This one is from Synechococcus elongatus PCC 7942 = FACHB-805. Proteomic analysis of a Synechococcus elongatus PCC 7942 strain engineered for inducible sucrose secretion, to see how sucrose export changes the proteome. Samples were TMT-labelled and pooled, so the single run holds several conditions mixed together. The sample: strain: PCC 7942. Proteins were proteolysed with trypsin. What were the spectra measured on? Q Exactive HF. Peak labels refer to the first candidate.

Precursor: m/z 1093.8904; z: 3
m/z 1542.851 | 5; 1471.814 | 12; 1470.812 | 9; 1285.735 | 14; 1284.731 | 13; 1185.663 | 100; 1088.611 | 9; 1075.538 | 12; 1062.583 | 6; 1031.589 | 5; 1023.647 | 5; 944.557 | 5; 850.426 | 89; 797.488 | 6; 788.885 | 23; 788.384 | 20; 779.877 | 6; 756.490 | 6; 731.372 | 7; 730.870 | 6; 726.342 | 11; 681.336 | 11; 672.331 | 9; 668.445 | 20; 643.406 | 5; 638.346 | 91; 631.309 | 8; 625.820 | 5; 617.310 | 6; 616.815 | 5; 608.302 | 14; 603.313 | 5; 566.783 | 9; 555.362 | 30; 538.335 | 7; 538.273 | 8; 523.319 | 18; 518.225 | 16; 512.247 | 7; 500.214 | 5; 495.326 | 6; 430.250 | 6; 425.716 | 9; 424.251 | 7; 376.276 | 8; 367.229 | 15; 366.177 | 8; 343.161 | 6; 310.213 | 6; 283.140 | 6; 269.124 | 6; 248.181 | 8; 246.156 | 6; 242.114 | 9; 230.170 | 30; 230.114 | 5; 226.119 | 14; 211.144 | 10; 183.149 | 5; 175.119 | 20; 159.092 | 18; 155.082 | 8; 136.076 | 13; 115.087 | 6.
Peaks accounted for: 175.119 is y1, 246.156 is y2, 555.362 is y5, 668.445 is y6, 797.488 is y7, 944.557 is y8, 1031.589 is y9, 1088.611 is y10, 1185.663 is y11, 1284.731 is y12, 1470.812 is y13, 367.229 is b1, 424.251 is b2, 523.319 is b3, 638.346 is b4, 850.426 is b6, 425.716 is b6^2, 1075.538 is b8, 538.273 is b8^2, 566.783 is b9^2, 617.310 is b10^2, 681.336 is b11^2, 730.870 is b12^2, 788.384 is b13^2, 538.335 is y5-NH3, 608.302 is b10-H2O^2, 672.331 is b11-H2O^2, 779.877 is b13-NH3^2, 495.326 is a3, 155.082 is int(PG), 183.149 is int(IP-CO), 211.144 is int(IP), 226.119 is int(PQ), 230.114 is int(TQ), 242.114 is int(PGS), 283.140 is int(PQG), 310.213 is int(PLV), 343.161 is int(QVD), 512.247 is int(PQGTQ), 518.225 is int(PGSFE), 631.309 is int(PGSFEI), 136.076 is imm Y, 159.092 is imm W, 230.170 is tag ion, 731.372 is b12^2+i, 788.885 is b13^2+i, 1285.735 is y12+i, 1471.814 is y13+i
Sequence: [TMT6plex]-HGVDPDPQGTQVDYAWVPGSFEIPLVAR (confidence 99%)
Calculated mass: 3278.6563 Da
Mass error: -2.1 ppm
Intensity explained: 89%
Cleavages seen: 22 of 27
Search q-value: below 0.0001
Species: Synechococcus elongatus
Measured neutral mass: 3278.649 Da
Stretches of unproven order: P5-D6, P7-Q8, Y14-A15, P24-V26